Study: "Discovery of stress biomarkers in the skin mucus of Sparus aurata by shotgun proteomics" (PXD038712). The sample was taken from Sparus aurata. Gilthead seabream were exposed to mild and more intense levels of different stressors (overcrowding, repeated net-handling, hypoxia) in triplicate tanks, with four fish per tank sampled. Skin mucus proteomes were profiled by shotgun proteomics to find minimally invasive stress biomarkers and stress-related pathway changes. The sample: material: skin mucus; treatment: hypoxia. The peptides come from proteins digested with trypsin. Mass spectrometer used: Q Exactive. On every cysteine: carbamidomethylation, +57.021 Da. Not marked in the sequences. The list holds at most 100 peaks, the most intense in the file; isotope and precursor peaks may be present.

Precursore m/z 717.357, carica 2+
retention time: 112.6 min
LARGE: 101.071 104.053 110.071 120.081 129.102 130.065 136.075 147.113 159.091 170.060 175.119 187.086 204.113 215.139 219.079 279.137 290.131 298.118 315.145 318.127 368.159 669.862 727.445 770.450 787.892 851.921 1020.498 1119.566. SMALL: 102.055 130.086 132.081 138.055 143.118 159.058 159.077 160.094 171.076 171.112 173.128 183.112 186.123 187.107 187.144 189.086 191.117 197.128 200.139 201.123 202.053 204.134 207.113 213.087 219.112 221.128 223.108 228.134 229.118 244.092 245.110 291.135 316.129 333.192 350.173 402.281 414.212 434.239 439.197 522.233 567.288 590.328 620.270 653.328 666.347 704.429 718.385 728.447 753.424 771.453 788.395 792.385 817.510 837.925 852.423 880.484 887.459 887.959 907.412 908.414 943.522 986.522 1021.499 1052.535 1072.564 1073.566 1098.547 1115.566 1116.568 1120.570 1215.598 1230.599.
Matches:
1) WQVLDSDGVTWK (99%)
Mods: none
Molecular formula: C66H96N16O20
Monoisotopic mass: 1432.6987 Da
Share of listed intensity explained: 25%
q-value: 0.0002
From protein: Poly (ADP-ribose) polymerase family, member 12a (PARP12, A0A671YKI1)
Location: 303-314
Organism: Sparus aurata
Neutral mass: 1432.699 Da
What each peak is: y1+ (147.113), y2+ (333.192), y3+ (434.239), y5+ (590.328), y7+ (792.385), y8+ (907.412), y9+ (1020.498), y10+ (1119.566), b2+ (315.145), b3+ (414.212), y1-H2O+ (129.102), y1-NH3+ (130.086), y11-NH3+ (1230.599), b2-NH3+ (298.118), immonium Q (101.071), immonium W (159.091), immonium W 13C (160.094), y8+ 13C (908.414), y9+ 13C (1021.499), y10+ 13C (1120.570)